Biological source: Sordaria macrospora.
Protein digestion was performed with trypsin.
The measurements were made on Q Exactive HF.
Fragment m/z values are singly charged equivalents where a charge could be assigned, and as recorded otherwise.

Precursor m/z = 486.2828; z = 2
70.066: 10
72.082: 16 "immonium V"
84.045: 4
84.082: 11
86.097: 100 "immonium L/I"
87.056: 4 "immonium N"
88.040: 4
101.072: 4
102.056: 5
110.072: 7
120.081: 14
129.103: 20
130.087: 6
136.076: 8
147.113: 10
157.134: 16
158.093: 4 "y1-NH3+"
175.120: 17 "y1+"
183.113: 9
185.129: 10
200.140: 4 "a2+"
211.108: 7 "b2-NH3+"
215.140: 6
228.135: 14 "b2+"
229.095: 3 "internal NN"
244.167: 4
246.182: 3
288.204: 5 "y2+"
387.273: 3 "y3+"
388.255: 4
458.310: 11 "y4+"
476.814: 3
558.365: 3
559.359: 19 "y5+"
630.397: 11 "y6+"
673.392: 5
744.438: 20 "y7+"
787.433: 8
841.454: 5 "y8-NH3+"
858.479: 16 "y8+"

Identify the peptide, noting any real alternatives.
* INNATAVLR	fairly high
* LNNATAVLR	very low

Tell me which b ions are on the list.
b2.